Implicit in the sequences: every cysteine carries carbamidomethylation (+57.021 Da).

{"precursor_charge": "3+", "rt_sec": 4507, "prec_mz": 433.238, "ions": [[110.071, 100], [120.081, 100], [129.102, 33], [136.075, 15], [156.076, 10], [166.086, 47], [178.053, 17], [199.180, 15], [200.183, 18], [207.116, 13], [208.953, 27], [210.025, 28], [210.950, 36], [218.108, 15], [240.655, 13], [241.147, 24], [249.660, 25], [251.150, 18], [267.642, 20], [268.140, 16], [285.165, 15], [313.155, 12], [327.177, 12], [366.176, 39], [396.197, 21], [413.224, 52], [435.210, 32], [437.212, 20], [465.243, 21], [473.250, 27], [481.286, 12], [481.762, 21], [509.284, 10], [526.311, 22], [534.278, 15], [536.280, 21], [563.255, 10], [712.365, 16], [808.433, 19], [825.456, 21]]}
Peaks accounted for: y1 +F at 166.086; y4 +HVA at 473.250; b2 +QR at 285.165; b3 +Q at 413.224; b3 2+ at 207.116; b4 +I at 526.311; b7 +ADI at 825.456; b8 2+ +H at 481.762; b2-NH3 at 268.140; b3-NH3 at 396.197; b4-NH3 at 509.284; b7-NH3 at 808.433; internal IH at 251.150; internal DIH at 366.176; internal ADIH at 437.212; internal DIHV at 465.243; immonium H at 110.071; immonium F at 120.081
Candidates, best first:
#1 QRQIADIHVAF | confident
Modified residues: none
Molecular formula: C58H92N18O16
Calculated mass: 1296.6939 Da
Cleavages seen: 6 of 10
Source protein: Nesprin-1 (SYNE1, Q8NF91)
Observed mass: 1296.692 Da

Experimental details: The analysed material came from Homo sapiens. Sample conditions: material: prefrontal cortex, sarkosyl-insoluble filament extract; clinical group: FTLD-TDP type C; extract: sarkosyl-insoluble, chymotrypsin digest; fraction: 4. Enzyme used for proteolysis: chymotrypsin. Precursors were fragmented using HCD; instrument: Q Exactive Plus.